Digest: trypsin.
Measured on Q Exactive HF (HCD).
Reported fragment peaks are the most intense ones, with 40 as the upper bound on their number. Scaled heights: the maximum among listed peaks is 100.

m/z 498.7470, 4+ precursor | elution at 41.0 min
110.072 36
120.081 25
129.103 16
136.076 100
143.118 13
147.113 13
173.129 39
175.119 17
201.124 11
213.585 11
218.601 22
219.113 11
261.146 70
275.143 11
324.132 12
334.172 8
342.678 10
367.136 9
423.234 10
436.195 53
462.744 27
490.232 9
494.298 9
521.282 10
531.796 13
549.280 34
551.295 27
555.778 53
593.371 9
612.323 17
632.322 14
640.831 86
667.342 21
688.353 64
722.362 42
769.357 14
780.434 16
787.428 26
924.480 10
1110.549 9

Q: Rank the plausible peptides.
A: PSHNIYGLGEHVHQTFR (strong)

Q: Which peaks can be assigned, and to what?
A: 175.119 = y1 | 423.234 = y3 | 551.295 = y4 | 688.353 = y5 | 787.428 = y6 | 924.480 = y7 | 462.744 = y7++ | 1110.549 = y9 | 555.778 = y9++ | 612.323 = y10++ | 640.831 = y11++ | 722.362 = y12++ | 632.322 = y16+++ | 436.195 = b4 | 218.601 = b4++ | 549.280 = b5 | 275.143 = b5++ | 769.357 = b7 | 521.282 = a5 | 324.132 = int GEH | 110.072 = imm. H | 120.081 = imm. F | 136.076 = imm. Y